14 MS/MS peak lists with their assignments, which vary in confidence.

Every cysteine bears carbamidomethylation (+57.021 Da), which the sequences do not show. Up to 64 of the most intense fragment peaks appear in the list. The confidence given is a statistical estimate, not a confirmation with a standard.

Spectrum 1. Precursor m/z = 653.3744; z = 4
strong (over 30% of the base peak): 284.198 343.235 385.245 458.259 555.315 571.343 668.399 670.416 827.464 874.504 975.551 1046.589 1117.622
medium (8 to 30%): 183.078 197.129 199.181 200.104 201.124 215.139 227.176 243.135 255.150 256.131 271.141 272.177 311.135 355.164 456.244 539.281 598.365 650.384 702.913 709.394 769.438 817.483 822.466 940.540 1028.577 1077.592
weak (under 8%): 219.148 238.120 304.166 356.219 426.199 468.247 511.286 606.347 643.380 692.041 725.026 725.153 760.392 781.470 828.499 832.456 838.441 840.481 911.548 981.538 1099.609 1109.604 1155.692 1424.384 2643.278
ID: GLLTPGTSLVLLEAQAATGFVIDPVK (prob. 0.90)
Modifications: none; Mass error: +0.2 ppm; Taxon: Danio rerio; Order taken from the database: G1-L3, P5-L9, V10-Q15, P24-K26
Matched peaks: 343.235 [y_3], 874.504 [y_8], 975.551 [y_9], 1046.589 [y_10], 670.416 [y_6], 571.343 [y_5], 385.245 [b_4], 458.259 [y_4], 827.464 [y_16-H2O++], 555.315 [int(PGTSLV)], 1117.622 [y_11], 284.198 [b_3], 709.394 [b_8-H2O], 817.483 [y_7], 215.139 [int(LT)], 200.104 [int(AQ)], 456.244 [int(PGTSL)], 243.135 [int(LE)], 227.176 [int(LL)], 1028.577 [y_10-H2O], 822.466 [b_9-H2O], 201.124 [int(SL)], 197.129 [int(PV)], 271.141 [int(AQA)], 199.181 [int(LL-CO)], 256.131 [int(TPG)], 1099.609 [y_11-H2O], 356.219 [int(LLE)], 840.481 [b_9], 238.120 [int(TPG-H2O)], 304.166 [int(GFV)]

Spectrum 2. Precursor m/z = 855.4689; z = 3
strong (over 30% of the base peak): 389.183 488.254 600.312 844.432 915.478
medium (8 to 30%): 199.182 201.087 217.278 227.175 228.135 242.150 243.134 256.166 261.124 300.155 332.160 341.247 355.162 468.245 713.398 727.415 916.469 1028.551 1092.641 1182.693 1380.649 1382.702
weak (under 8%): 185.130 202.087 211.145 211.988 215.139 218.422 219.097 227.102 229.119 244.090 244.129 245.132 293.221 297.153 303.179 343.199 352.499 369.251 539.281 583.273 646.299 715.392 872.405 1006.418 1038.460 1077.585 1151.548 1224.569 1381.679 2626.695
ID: AALIMQVLQLTPEQIAMLPAEQR (prob. 0.90)
Modifications: none; Mass error: -0.7 ppm; Taxon: Danio rerio; Order taken from the database: A1-L3, M5-V7, L8-T11, P12-Q14, P19-E21, Q22-R23
Matched peaks: 600.312 [y_5], 844.432 [y_7], 915.478 [y_8], 355.162 [int(PEQ)], 713.398 [y_6], 1382.702 [y_12], 1028.551 [y_9], 256.166 [b_3], 727.415 [b_7], 468.245 [int(PEQI)], 1182.693 [b_11], 303.179 [y_2], 539.281 [int(PEQIA)], 583.273 [y_5-NH3], 343.199 [int(QLT)], 369.251 [b_4]

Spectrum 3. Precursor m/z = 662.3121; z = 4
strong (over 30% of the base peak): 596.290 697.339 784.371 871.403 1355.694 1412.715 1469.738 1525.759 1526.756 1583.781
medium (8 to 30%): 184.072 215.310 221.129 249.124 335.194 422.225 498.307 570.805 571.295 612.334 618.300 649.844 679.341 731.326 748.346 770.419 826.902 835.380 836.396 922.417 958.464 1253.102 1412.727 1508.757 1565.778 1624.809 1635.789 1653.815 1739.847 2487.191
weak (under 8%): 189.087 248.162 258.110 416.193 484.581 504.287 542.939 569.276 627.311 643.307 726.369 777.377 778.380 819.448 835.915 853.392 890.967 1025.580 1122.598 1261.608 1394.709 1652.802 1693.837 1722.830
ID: RLLDGGASSMISTGGGGGGGSSSTSSSSTK (prob. 0.90)
Modifications: none; Mass error: -0.2 ppm; Taxon: Danio rerio; Order taken from the database: R1-D4, G5-S8, S9-S21, T29-K30
Matched peaks: 784.371 [y_8], 596.290 [y_6], 697.339 [y_7], 871.403 [y_9], 498.307 [b_4], 770.419 [b_8], 422.225 [y_4], 836.396 [b_20-NH3++], 335.194 [y_3], 248.162 [y_2], 853.392 [y_9-H2O]

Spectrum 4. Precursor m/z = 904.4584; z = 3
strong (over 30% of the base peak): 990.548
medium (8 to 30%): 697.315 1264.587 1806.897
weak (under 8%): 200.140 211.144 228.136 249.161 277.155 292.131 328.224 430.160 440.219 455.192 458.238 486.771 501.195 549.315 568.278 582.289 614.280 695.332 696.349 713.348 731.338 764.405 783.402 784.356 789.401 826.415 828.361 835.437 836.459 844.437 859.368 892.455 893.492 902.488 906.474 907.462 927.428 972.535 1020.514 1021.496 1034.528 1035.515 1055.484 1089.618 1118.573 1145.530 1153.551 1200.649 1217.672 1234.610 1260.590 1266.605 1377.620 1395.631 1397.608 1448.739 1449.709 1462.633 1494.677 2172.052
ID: IYYQPVAGGAEDMVQVPGSTTSTVLK (prob. 0.99)
Modifications: none; Mass error: +0.4 ppm; Taxon: Danio rerio; Order taken from the database: I1-Y2, P5-V6, G9-A10, E11-D12, S19-K26
Matched peaks: 990.548 [y_10], 1264.587 [b_12], 277.155 [b_2], 1395.631 [b_13], 568.278 [b_4], 1089.618 [y_11], 893.492 [y_9], 292.131 [int(YQ)], 764.405 [b_6], 249.161 [a_2], 1200.649 [y_12-NH3], 835.437 [b_7], 228.136 [int(VQ)], 1217.672 [y_12], 836.459 [y_8], 440.219 [b_3], 455.192 [int(YYQ)], 200.140 [int(VQ-CO)], 972.535 [y_10-H2O], 1377.620 [b_13-H2O], 1494.677 [b_14], 892.455 [b_8], 486.771 [y_10-H2O++], 1020.514 [b_10]

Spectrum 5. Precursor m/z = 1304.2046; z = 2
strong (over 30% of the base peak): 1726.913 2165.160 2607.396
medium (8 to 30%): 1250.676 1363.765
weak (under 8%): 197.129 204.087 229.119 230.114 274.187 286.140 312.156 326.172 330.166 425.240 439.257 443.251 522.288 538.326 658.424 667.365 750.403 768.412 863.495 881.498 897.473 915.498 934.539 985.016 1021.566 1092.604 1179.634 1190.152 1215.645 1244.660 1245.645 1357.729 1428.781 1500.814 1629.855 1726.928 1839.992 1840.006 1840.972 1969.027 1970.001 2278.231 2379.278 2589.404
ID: VETLPVELPEHIASASFETLAVVR (prob. 0.99)
Modifications: none; Mass error: -0.4 ppm; Taxon: Danio rerio; Order taken from the database: V1-E2, P5-V6, F17-E18, T19-V22, V23-R24
Matched peaks: 2607.396 [precursor], 1726.913 [y_16], 2165.160 [y_20], 1250.676 [y_12], 1363.765 [y_13], 330.166 [b_3], 1500.814 [y_14], 750.403 [b_7-H2O], 326.172 [int(PVE)], 1179.634 [y_11], 1839.992 [y_17], 439.257 [int(LPVE)], 230.114 [int(ASA)], 1021.566 [y_9], 1357.729 [b_12], 2379.278 [y_22], 768.412 [b_7], 425.240 [b_4-H2O], 863.495 [b_8-H2O], 312.156 [b_3-H2O], 229.119 [b_2], 1244.660 [b_11], 2278.231 [y_21], 1428.781 [b_13], 881.498 [b_8], 1629.855 [y_15], 1969.027 [y_18], 658.424 [y_6], 197.129 [int(PV)], 1092.604 [y_10], 443.251 [b_4], 522.288 [b_5-H2O], 985.016 [y_18++], 1190.152 [y_22++], 274.187 [y_2], 934.539 [y_8]

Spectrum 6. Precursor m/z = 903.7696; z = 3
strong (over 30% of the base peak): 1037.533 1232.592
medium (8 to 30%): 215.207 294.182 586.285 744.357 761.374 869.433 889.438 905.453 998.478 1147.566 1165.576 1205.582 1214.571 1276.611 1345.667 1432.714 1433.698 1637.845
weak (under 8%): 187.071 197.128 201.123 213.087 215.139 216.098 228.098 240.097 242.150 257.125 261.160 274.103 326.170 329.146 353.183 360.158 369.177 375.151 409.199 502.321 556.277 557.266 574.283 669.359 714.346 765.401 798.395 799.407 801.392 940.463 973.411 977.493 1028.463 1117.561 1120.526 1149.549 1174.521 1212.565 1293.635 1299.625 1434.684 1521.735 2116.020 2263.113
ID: ELTNQQSSSAEQLQQPAAELFDFK (prob. 0.90)
Modifications: none; Mass error: -2.2 ppm; Taxon: Danio rerio; Order taken from the database: E1-Q5, S7-L13, F23-K24
Matched peaks: 1037.533 [y_9], 998.478 [y_18++], 1165.576 [y_10], 1147.566 [y_10-H2O], 294.182 [y_2], 1276.611 [y_11-NH3], 869.433 [y_7], 586.285 [b_5], 940.463 [y_8], 409.199 [y_3], 714.346 [b_6], 375.151 [int(SSAE)], 215.139 [a_2], 669.359 [y_5], 369.177 [int(PAAE)], 574.283 [y_10-H2O++], 1117.561 [y_20-H2O++], 556.277 [y_4], 326.170 [b_3-H2O], 798.395 [y_6], 1293.635 [y_11], 1028.463 [b_10-H2O], 329.146 [int(AEQ)]

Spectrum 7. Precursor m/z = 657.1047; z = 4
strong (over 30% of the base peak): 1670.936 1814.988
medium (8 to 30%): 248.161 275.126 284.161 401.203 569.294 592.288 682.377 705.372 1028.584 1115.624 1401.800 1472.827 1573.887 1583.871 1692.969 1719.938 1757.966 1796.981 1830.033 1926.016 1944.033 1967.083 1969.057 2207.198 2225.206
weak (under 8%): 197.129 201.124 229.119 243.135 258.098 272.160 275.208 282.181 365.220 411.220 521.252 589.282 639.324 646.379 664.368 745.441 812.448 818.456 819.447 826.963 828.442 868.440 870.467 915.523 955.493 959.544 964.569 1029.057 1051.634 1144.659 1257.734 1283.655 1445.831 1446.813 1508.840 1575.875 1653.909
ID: MGPVGM[Oxidation]VGPPGLIGPKGVPGNPGEPGLK (prob. 0.25); else M[Oxidation]GPVGMVGPPGLIGPKGVPGNPGEPGLK (prob. 0.15); else something unlisted (prob. 0.60)
The peaks do not settle the modification site.
Matched peaks (first sequence): 1814.988 [b_20], 1757.966 [b_19], 1796.981 [b_20-H2O], 272.160 [y_5++], 868.440 [y_9], 870.467 [b_19-H2O++]

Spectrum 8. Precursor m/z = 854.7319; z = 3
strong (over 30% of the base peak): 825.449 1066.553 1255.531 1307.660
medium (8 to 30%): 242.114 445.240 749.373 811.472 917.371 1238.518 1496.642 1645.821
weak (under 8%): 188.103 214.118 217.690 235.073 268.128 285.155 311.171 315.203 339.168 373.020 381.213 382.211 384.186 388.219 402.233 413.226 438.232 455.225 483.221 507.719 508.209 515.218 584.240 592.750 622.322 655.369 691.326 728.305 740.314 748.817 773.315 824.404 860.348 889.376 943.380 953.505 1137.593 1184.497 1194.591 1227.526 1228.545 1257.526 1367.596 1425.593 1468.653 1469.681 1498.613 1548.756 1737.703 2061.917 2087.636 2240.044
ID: KAEMCAMQCFAPAVMEYIQKR (prob. 0.45); else something unlisted (prob. 0.55)
Matched peaks: 1066.553 [y_8], 1496.642 [b_13], 748.817 [b_13++], 1425.593 [b_12], 311.171 [b_3-H2O], 1137.593 [y_9], 740.314 [b_13-NH3++]

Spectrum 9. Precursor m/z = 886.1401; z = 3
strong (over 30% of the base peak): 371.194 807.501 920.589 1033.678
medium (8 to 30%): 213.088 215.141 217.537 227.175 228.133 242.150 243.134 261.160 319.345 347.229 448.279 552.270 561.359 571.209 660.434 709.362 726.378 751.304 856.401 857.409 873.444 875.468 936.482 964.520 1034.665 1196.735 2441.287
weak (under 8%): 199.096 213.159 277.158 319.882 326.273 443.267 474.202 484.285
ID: LEQLNQFPDFNNYLIFVLTSLK (prob. 0.99)
Modifications: none; Mass error: +1.4 ppm; Taxon: Danio rerio; Order taken from the database: L1-E2, N5-Q6, P8-N12, S20-K22
Matched peaks: 807.501 [y_7], 920.589 [y_8], 1033.678 [y_9], 371.194 [b_3], 448.279 [y_4], 660.434 [y_6], 873.444 [b_7], 213.088 [int(PD)], 726.378 [b_6], 751.304 [int(PDFNNY)], 561.359 [y_5], 1196.735 [y_10], 227.175 [int(LI)], 261.160 [int(IF)], 347.229 [y_3], 709.362 [b_6-NH3], 215.141 [a_2], 242.150 [int(QL)], 243.134 [b_2], 277.158 [int(YL)], 474.202 [int(PDFN)], 213.159 [int(VL)], 484.285 [b_4]

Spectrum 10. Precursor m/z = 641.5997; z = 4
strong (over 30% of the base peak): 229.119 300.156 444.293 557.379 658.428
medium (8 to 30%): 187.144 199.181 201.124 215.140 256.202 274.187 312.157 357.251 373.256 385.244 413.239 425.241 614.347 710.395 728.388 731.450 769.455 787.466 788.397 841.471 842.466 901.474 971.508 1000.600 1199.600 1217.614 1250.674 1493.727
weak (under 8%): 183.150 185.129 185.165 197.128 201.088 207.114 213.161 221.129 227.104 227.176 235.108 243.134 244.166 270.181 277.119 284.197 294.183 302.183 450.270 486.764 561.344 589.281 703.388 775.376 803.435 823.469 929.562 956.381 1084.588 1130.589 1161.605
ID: VEALPVDLPEHIASASFETLAVVR (prob. 0.90)
Modifications: none; Mass error: +0.1 ppm; Taxon: Danio rerio; Order taken from the database: V1-E2, P5-I12, A13-F17, V23-R24
Matched peaks: 444.293 [y_4], 300.156 [b_3], 658.428 [y_6], 229.119 [b_2], 557.379 [y_5], 373.256 [y_3], 201.124 [a_2], 787.466 [y_7], 385.244 [a_4], 413.239 [b_4], 312.157 [int(PVD)], 769.455 [y_7-H2O], 187.144 [int(TL-CO)], 215.140 [int(TL)], 425.241 [int(LPVD)], 1250.674 [y_12], 274.187 [y_2], 270.181 [int(AVV)], 197.128 [int(PV)], 277.119 [int(FE)], 201.088 [int(EA)], 185.129 [int(AL)], 284.197 [int(LAV)], 235.108 [int(SF)], 207.114 [int(SF-CO)], 227.104 [int(PE)]

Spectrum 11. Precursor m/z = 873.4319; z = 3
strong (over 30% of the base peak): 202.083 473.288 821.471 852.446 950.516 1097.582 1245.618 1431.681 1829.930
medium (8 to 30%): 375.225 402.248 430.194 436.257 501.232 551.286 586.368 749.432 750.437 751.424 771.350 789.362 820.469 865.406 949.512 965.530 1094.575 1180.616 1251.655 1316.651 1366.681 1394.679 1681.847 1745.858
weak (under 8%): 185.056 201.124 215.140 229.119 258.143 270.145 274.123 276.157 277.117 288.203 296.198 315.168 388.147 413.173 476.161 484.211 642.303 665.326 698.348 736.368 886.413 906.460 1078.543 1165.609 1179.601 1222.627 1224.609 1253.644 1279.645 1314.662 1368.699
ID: VTLCWEPPLQDGGAEITNYVVEK (prob. 0.99)
Modifications: only the fixed ones; Mass error: +0.2 ppm; Taxon: Danio rerio; Order taken from the database: V1-T2, L3-E6, P8-Q10, T17-V20, E22-K23
Matched peaks: 1829.930 [y_17], 852.446 [y_7], 965.530 [y_8], 789.362 [b_6], 1094.575 [y_9], 1394.679 [y_13], 551.286 [int(PPLQD)], 375.225 [y_3], 771.350 [b_6-H2O], 436.257 [int(PPLQ)], 1279.645 [y_12], 1078.543 [b_9-H2O], 1224.609 [b_10], 1222.627 [y_11], 476.161 [int(CWE)], 258.143 [y_2-H2O], 906.460 [y_17-H2O++], 276.157 [y_2], 201.124 [b_2], 886.413 [b_7], 296.198 [b_3-H2O], 642.303 [b_5-H2O], 1165.609 [y_10]

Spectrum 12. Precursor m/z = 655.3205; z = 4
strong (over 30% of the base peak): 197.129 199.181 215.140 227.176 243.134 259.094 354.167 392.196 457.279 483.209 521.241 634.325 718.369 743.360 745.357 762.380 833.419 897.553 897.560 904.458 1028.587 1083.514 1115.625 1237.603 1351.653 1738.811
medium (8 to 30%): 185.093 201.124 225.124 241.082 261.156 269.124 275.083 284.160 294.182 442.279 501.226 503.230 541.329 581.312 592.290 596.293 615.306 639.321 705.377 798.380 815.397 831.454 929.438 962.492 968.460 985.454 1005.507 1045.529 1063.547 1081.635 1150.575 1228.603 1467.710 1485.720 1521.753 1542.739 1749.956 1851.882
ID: ELEEISERLEEAGGATAAQIEMNK (prob. 0.99)
Modifications: none; Mass error: -0.5 ppm; Order taken from the database: E1-L2, I5-E10, E11-G13, N23-K24
Matched peaks: 833.419 [y_7], 634.325 [y_5], 521.241 [y_4], 762.380 [y_6], 745.357 [y_6-NH3], 215.140 [a_2], 743.360 [b_13++], 259.094 [int(EE)], 483.209 [b_4-H2O], 904.458 [y_8], 354.167 [b_3-H2O], 392.196 [y_3], 243.134 [b_2], 261.156 [y_2], 201.124 [int(IS)], 225.124 [b_2-H2O], 1228.603 [b_10], 1005.507 [y_9], 241.082 [int(EE-H2O)], 798.380 [b_15-H2O++], 596.293 [b_5-H2O], 1542.739 [b_14], 1485.720 [b_13], 503.230 [y_4-H2O], 968.460 [b_8-H2O], 501.226 [b_4], 1467.710 [b_13-H2O]

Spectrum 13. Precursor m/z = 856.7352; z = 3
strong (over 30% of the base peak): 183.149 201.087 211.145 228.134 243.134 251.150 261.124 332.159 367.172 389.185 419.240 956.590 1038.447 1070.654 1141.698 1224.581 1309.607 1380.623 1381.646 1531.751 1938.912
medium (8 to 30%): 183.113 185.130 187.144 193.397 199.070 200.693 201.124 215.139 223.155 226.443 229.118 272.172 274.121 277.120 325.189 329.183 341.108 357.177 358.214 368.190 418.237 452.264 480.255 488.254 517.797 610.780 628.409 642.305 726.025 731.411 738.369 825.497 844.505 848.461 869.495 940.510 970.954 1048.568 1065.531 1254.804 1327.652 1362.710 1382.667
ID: GAVECLFEMGFEEAETHLVFPR (prob. 0.90)
Modifications: only the fixed ones; Mass error: +0.5 ppm; Taxon: Danio rerio; Order taken from the database: G1-V3, C5-L6, F7-M9, G10-F11, E12-E15, T16-V19, P21-R22
Matched peaks: 1938.912 [y_16], 228.134 [b_3], 419.240 [y_3], 1531.751 [y_13], 272.172 [y_2], 1327.652 [y_11], 869.495 [y_7], 357.177 [b_4], 329.183 [a_4]

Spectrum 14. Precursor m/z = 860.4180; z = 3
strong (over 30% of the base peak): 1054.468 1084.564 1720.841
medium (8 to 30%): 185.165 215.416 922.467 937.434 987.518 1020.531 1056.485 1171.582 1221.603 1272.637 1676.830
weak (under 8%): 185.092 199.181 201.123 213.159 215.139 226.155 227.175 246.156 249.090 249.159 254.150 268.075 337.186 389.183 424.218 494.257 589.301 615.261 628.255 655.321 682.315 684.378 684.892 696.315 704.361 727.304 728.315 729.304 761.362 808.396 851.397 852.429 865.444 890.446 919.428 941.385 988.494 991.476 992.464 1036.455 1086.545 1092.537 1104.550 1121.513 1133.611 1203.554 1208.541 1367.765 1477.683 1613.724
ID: TPPCCLPDIPGVTSPPSVTVNNEK (prob. 0.90)
Modifications: only the fixed ones; Mass error: -3.3 ppm; Taxon: Danio rerio; Order taken from the database: T1-L6, P7-D8, P10-G11, S17-V18, T19-K24
Matched peaks: 1084.564 [y_10], 1054.468 [b_9], 1272.637 [y_12], 987.518 [y_9], 1171.582 [y_11], 941.385 [b_8], 1036.455 [b_9-H2O], 704.361 [y_6], 254.150 [int(PGV)], 729.304 [b_6], 1208.541 [b_11], 628.255 [int(PPCCL)], 494.257 [y_9++], 890.446 [y_8], 185.092 [int(SP)], 201.123 [int(VT)], 1477.683 [b_14-H2O]

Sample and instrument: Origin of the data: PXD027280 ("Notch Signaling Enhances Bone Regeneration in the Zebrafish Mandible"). The biological material was derived from Danio rerio. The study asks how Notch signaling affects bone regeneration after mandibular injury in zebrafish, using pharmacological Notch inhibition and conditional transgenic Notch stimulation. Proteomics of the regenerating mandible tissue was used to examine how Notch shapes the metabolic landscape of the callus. Digest: trypsin. For these measurements the instrument was Q Exactive HF. Peaks come from MaxQuant's processed lists, in which most multiply charged fragments are given as 1+.